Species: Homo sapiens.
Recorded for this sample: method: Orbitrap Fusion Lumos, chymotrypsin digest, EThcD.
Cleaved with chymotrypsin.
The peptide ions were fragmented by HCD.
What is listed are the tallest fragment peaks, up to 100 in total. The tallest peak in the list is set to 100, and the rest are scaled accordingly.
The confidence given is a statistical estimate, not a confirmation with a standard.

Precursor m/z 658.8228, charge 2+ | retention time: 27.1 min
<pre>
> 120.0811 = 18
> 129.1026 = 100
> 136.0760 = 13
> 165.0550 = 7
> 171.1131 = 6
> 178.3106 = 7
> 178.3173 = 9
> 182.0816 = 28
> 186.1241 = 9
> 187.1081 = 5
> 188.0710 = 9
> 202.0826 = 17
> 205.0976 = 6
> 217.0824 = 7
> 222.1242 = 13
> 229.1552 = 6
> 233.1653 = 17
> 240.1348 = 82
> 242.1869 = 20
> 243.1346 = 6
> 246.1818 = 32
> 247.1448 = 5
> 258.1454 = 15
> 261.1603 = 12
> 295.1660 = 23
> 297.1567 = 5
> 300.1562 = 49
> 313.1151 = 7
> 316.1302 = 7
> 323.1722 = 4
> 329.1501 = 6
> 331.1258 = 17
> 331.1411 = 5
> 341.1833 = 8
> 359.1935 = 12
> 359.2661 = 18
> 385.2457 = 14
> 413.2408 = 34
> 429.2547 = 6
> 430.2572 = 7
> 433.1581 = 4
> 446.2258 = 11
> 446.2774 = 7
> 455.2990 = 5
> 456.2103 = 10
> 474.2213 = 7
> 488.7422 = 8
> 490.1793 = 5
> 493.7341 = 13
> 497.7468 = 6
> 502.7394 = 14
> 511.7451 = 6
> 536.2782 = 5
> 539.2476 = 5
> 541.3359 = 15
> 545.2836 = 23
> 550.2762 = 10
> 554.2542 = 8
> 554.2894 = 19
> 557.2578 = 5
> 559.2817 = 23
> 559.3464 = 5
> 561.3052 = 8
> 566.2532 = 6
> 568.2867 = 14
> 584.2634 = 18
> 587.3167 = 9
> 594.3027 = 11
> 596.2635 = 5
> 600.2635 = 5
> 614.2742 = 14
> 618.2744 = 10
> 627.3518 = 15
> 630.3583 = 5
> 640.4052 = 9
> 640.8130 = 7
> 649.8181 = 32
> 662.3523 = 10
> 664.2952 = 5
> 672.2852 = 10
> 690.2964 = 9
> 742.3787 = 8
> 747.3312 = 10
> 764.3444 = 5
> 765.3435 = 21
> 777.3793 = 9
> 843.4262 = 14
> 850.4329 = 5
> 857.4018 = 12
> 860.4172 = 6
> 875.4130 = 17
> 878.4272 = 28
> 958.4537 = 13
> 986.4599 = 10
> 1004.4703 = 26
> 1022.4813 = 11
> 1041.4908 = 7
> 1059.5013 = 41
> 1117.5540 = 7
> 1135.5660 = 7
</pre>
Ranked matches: {"EKTDTDGKFLY": "secure, 99%"}
Mods: none
Chemical formula: C59H89N13O21
Monoisotopic mass: 1315.6296 Da
Mass error: +1.1 ppm
Share of listed intensity explained: 40%
Bond coverage: 9 of 10
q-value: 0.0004
Protein's organism: Homo sapiens
Neutral mass: 1315.631 Da
Order taken from the database: G7-K8
Peaks accounted for: Imm-F at 120.0811; Imm-Y at 136.0760; y1 at 182.0816; b2-H2O at 240.1348; b2 at 258.1454; y2 at 295.1660; b3-H2O at 341.1833; b3 at 359.1935; TDTD internal at 433.1581; a4 at 446.2258; GKFL internal at 446.2774; b4-H2O at 456.2103; b4 at 474.2213; b9-H2O²⁺ at 502.7394; b9²⁺ at 511.7451; b5-H2O at 557.2578; b10-H2O²⁺ at 559.2817; b10²⁺ at 568.2867; y10²⁺ at 594.3027; y5 at 627.3518; precursor-H2O²⁺ at 649.8181; b6-H2O at 672.2852; b6 at 690.2964; y6 at 742.3787; y7 at 843.4262; b8-H2O at 857.4018; b8 at 875.4130; y8 at 958.4537; b9-H2O at 1004.4703; b9 at 1022.4813; y9-H2O at 1041.4908; y9 at 1059.5013; b10-H2O at 1117.5540; b10 at 1135.5660